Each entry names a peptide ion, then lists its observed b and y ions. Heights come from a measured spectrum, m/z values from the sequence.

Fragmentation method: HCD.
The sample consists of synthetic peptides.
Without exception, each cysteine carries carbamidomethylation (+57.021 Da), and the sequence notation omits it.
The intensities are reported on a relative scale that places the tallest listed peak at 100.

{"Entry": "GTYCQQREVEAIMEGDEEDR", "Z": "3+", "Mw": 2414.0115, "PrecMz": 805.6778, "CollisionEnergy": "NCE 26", "peak_mz": [490.685, 512.219, 548.231, 561.753, 582.745, 626.275, 661.793, 663.258, 718.335, 720.279, 849.322, 980.363, 1093.447, 1164.484, 1293.526, 1322.579, 1435.663], "ab": [13, 11, 15, 8, 12, 27, 100, 11, 34, 66, 80, 91, 33, 15, 13, 34, 8], "ann": ["y8^2", "b8^2", "y4", "b9^2", "y10^2", "b10^2", "b11^2", "y5", "b12^2", "y6", "y7", "y8", "y9", "y10", "y11", "b11", "b12"]}

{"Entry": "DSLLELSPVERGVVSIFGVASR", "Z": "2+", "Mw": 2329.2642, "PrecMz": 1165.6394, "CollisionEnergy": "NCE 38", "peak_mz": [175.119, 203.066, 262.151, 316.150, 333.188, 429.234, 489.278, 558.277, 624.365, 636.346, 671.361, 749.430, 786.946, 830.462, 836.462, 887.005, 935.531, 1091.621, 1108.126], "ab": [70, 10, 11, 100, 17, 54, 21, 43, 38, 26, 16, 14, 12, 11, 23, 61, 20, 43, 91], "ann": ["y1", "b2", "y2", "b3", "y3", "b4", "y5", "b5", "y12^2", "y6", "b6", "y7", "y15^2", "y16^2", "y8", "y17^2", "y9", "y11", "y21^2"]}

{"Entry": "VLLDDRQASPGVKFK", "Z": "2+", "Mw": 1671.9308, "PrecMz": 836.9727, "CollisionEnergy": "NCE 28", "peak_mz": [147.113, 213.160, 294.181, 422.276, 441.271, 499.767, 521.345, 559.327, 576.804, 578.366, 616.841, 626.338, 674.354, 675.419, 690.386, 712.399, 730.896, 762.451, 763.920, 787.438, 833.488, 840.457, 911.495, 961.547, 998.527, 1152.601, 1251.669, 1379.764, 1460.786], "ab": [10, 14, 47, 38, 3, 3, 4, 28, 13, 6, 65, 7, 7, 48, 3, 5, 18, 8, 100, 8, 3, 5, 18, 4, 66, 22, 85, 32, 3], "ann": ["y1", "b2", "y2", "y3", "b4", "b9^2", "y4", "y10^2", "b11^2", "y5", "y11^2", "b12^2", "y12^2", "y6", "b13^2", "b6", "y13^2", "y7", "b14^2", "y14^2", "y8", "b7", "b8", "y9", "b9", "b11", "b12", "b13", "y13"]}

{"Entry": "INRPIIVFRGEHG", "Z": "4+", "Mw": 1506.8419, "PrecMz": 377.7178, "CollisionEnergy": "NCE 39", "peak_mz": [213.098, 384.235, 399.162, 401.204, 481.288, 594.372, 702.332, 801.400, 914.484], "ab": [59, 13, 13, 15, 100, 52, 37, 36, 25], "ann": ["y2", "b3", "y4", "y7^2", "b4", "b5", "y6", "y7", "y8"]}

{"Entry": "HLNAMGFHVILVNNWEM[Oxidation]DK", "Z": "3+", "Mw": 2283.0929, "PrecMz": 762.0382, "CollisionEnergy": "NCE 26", "peak_mz": [147.113, 251.150, 409.175, 454.713, 504.248, 538.218, 560.790, 567.271, 617.332, 639.313, 666.866, 723.887, 724.297, 771.361, 780.909, 838.340, 873.948, 908.420, 938.470, 952.383, 960.461, 1007.488, 1011.987, 1017.482, 1051.451, 1074.024, 1164.535, 1277.620, 1376.688], "ab": [8, 31, 8, 100, 99, 3, 76, 2, 61, 6, 17, 11, 6, 21, 9, 10, 3, 8, 3, 30, 6, 7, 3, 28, 28, 12, 30, 29, 8], "ann": ["y1", "b2", "y3", "b8^2", "b9^2", "y4", "b10^2", "b5", "b11^2", "y10^2", "b12^2", "b13^2", "y5", "b7", "b14^2", "y6", "b15^2", "b8", "b16^2", "y7", "y16^2", "b9", "b17^2", "y17^2", "y8", "y18^2", "y9", "y10", "y11"]}

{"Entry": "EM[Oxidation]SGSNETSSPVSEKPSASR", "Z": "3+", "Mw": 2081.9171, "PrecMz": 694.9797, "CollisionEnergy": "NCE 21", "peak_mz": [259.140, 277.085, 323.188, 364.117, 387.709, 421.139, 431.225, 480.759, 508.171, 517.273, 529.285, 572.801, 616.318, 645.368, 666.841, 731.363, 751.256, 774.410, 788.384, 831.900, 860.411, 903.927, 1026.368, 1057.564], "ab": [1, 21, 3, 5, 2, 1, 17, 1, 2, 10, 31, 27, 48, 1, 100, 56, 2, 1, 63, 29, 32, 84, 1, 2], "ann": ["y5^2", "b2", "y6^2", "b3", "y7^2", "b4", "y8^2", "y9^2", "b5", "y5", "y10^2", "y11^2", "y12^2", "y6", "y13^2", "y14^2", "b7", "y7", "y15^2", "y16^2", "y17^2", "y18^2", "b10", "y10"]}

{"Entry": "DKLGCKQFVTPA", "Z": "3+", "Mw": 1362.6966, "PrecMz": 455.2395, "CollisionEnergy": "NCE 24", "peak_mz": [187.108, 244.129, 288.155, 357.213, 414.235, 475.742, 489.247, 538.781, 574.265, 589.305], "ab": [100, 9, 9, 3, 3, 1, 5, 13, 5, 51], "ann": ["y2", "b2", "y3", "b3", "b4", "y8^2", "b8^2", "b9^2", "b5", "b10^2"]}

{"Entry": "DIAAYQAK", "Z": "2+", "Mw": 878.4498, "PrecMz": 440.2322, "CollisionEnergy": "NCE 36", "peak_mz": [147.113, 218.150, 229.118, 255.140, 300.155, 346.208, 371.193, 509.272, 580.309, 651.346], "ab": [27, 74, 83, 1, 15, 39, 1, 66, 44, 100], "ann": ["y1", "y2", "b2", "y4^2", "b3", "y3", "b4", "y4", "y5", "y6"]}

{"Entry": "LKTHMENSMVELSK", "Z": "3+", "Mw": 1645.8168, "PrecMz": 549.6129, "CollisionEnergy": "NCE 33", "peak_mz": [147.113, 234.145, 347.229, 370.692, 471.229, 476.271, 575.340, 652.802, 703.326, 706.380, 740.376, 767.374, 793.412, 907.455, 941.451, 1167.538], "ab": [100, 50, 44, 18, 21, 49, 89, 32, 41, 34, 84, 41, 26, 16, 18, 18], "ann": ["y1", "y2", "y3", "b6^2", "b8^2", "y4", "y5", "y11^2", "y12^2", "y6", "b6", "y13^2", "y7", "y8", "b8", "y10"]}

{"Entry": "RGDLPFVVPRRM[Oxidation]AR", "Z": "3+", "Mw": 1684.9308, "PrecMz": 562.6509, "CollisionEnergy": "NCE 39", "peak_mz": [175.119, 197.099, 214.130, 246.156, 270.150, 329.157, 343.685, 393.219, 401.727, 442.241, 549.293, 679.398, 686.362, 705.394, 765.422, 785.430, 884.499, 1137.653], "ab": [82, 6, 3, 24, 24, 100, 2, 5, 3, 58, 3, 22, 66, 17, 8, 42, 15, 6], "ann": ["y1", "y3^2", "b2", "y2", "b5^2", "b3", "b6^2", "b7^2", "y6^2", "b4", "y4", "y11^2", "b6", "y5", "y13^2", "b7", "b8", "b10"]}

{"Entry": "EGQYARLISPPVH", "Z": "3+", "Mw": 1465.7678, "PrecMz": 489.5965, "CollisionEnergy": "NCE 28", "peak_mz": [156.077, 176.603, 187.071, 225.129, 255.145, 268.645, 315.130, 325.187, 352.198, 409.711, 449.251, 459.780, 466.253, 495.298, 509.769, 536.283, 558.296, 576.830, 606.822, 640.859, 649.367, 669.370, 705.331, 762.451, 818.416, 931.500, 1018.532], "ab": [75, 1, 3, 22, 4, 15, 6, 1, 39, 2, 90, 24, 1, 88, 1, 100, 2, 97, 1, 12, 6, 14, 1, 2, 6, 1, 1], "ann": ["y1", "y3^2", "b2", "y4^2", "y2", "y5^2", "b3", "y6^2", "y3", "b7^2", "y4", "y8^2", "b8^2", "y9^2", "b9^2", "y5", "b10^2", "y10^2", "b11^2", "y11^2", "y6", "y12^2", "b6", "y7", "b7", "b8", "b9"]}